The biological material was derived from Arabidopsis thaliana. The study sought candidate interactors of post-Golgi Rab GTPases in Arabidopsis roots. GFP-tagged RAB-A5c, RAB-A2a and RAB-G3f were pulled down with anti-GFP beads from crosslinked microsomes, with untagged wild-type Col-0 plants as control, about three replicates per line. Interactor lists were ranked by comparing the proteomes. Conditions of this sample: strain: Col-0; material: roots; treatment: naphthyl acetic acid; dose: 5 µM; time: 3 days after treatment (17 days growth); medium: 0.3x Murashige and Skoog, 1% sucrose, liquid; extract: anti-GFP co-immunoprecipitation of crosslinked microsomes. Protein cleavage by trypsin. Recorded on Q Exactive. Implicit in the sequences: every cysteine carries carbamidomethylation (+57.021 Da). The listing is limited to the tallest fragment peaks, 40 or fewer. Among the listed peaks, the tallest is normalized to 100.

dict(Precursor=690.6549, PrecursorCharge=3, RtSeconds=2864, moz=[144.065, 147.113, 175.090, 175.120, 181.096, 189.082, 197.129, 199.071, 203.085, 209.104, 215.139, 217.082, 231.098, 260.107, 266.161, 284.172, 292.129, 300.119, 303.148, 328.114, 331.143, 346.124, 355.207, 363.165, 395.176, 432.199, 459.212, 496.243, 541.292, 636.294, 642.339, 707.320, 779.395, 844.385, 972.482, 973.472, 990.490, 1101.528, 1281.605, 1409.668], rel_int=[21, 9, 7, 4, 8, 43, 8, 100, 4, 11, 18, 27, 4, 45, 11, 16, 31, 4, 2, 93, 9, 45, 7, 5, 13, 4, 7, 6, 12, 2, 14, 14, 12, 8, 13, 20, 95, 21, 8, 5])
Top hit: DTEIAMGAYQPNHTWAHK, probability 0.99
Modified residues: none | Monoisotopic mass: 2068.9425 Da | Explained intensity: 80% | Backbone bonds with an ion: 12 of 17 | Measured neutral mass: 2068.943 Da
Ion assignments: 147.113: y1, 175.090: internal AM-CO, 199.071: b2-H2O, 203.085: internal AM, 209.104: internal AH, 217.082: b2, 231.098: internal TE, 260.107: internal AMG, 266.161: y2-H2O, 284.172: y2, 292.129: internal YQ, 328.114: b3-H2O, 331.143: internal AMGA, 346.124: b3, 355.207: y3, 363.165: internal AYQ, 459.212: b4, 541.292: y4, 642.339: y5, 779.395: y6, 972.482: y8-H2O, 973.472: y8-NH3, 990.490: y8, 1101.528: y9-NH3, 1281.605: y10, 1409.668: y12